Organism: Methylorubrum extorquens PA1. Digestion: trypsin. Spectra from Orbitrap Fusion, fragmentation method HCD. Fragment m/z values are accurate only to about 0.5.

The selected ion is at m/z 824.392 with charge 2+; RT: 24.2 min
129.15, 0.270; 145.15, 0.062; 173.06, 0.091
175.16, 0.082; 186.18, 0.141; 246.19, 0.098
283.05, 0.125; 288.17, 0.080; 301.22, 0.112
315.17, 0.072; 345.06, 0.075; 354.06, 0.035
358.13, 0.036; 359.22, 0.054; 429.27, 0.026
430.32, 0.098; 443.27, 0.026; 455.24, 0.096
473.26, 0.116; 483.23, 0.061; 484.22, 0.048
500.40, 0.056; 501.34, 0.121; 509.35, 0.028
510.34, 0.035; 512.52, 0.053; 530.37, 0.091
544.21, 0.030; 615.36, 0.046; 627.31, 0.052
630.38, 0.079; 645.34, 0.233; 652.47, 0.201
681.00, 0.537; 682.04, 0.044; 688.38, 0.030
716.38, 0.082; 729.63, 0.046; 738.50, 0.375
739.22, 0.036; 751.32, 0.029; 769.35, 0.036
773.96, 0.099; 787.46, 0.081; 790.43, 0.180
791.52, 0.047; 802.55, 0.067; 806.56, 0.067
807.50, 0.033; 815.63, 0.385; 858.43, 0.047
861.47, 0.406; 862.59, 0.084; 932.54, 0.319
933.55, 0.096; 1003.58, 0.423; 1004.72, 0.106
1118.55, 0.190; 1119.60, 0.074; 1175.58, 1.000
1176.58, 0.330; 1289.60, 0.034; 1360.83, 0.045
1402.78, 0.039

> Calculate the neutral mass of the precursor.
Take the m/z, subtract 1.00728, multiply what remains by 2, and you get 1646.769 Da.

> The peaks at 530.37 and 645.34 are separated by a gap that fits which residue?
Subtraction gives 114.97, which matches the residue mass of aspartate (D) (115.03).

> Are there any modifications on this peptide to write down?
Yes, list carbamidomethylation on C11.

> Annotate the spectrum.
1175.58 y12; 681.00 y14^2; 1003.58 y10; 861.47 y8; 815.63 prec-H2O^2; 738.50 y15^2; 1176.58 y12 isotope; 932.54 y9; 645.34 b7; 652.47 y13^2; 1118.55 y11; 790.43 y7; 501.34 y5; 473.26 b5; 1004.72 y10 isotope; 773.96 y16^2; 430.32 y4; 246.19 y2; 933.55 y9 isotope; 455.24 b5-H2O; 530.37 b6; 173.06 b2; 862.59 y8 isotope; 175.16 y1; 716.38 b8; 787.46 b9; 288.17 b3; 630.38 y6; 345.06 b4; 145.15 a2; 359.22 y3; 627.31 b7-H2O; 858.43 b10; 791.52 y7 isotope; 1360.83 y14; 1402.78 b15; 769.35 b9-H2O; 1289.60 b14; 688.38 a8

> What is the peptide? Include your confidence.
* TADGKGDAAAC[Carbamidomethyl]EAAIAR (high)

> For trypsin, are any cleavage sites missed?
Yes: after K5 (1 in all).

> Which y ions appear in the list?
y1, y2, y3, y4, y5, y6, y7, y8, y9, y10, y11, y12, y13, y14, y15 and y16.

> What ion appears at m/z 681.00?
The ion y14^2 accounts for m/z 681.00: the last 14 residues (GKGDAAACEAAIAR), charge 2+.